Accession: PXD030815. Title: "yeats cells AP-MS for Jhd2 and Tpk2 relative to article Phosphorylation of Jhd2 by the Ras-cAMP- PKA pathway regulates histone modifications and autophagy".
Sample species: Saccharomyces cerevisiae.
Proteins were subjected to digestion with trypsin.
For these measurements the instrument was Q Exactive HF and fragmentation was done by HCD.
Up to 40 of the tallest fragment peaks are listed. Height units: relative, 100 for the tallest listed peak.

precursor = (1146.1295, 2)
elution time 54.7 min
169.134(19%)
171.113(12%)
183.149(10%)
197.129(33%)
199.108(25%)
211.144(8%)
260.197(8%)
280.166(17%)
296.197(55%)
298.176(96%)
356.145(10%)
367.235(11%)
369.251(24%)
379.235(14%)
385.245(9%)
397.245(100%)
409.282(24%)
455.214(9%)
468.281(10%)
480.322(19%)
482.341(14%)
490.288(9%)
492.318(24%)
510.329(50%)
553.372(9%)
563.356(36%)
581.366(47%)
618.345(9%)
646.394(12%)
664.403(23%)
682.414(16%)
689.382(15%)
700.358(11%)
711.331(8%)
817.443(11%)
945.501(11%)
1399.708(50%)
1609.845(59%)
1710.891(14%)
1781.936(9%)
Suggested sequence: TPVVLATPIPEEVQQAQTEIK (near certain)
Modifications: none; Calculated mass: 2290.2420 Da; Precursor error: +1.1 ppm; Cleavages seen: 13 of 20; Protein: Small ribosomal subunit protein uS7 (RPS5, P26783); Residues: 21-41; Species: Saccharomyces cerevisiae
Peak annotations: 169.134 (internal PV-28); 171.113 (a2); 183.149 (internal PI-28); 197.129 (internal PV); 199.108 (b2); 211.144 (internal PI); 260.197 (y2); 280.166 (b3-18); 296.197 (internal PVV); 298.176 (b3); 356.145 (internal PEE); 369.251 (a4); 379.235 (b4-18); 385.245 (internal VLAT); 397.245 (b4); 409.282 (internal PVVL); 455.214 (internal PEEV); 480.322 (internal PVVLA); 490.288 (y4); 492.318 (b5-18); 510.329 (b5); 553.372 (a6); 563.356 (b6-18); 581.366 (b6); 618.345 (y5); 664.403 (b7-18); 682.414 (b7); 689.382 (y6); 700.358 (y12(2+)); 711.331 (internal PEEVQQ); 817.443 (y7); 945.501 (y8); 1399.708 (y12); 1609.845 (y14); 1710.891 (y15); 1781.936 (y16)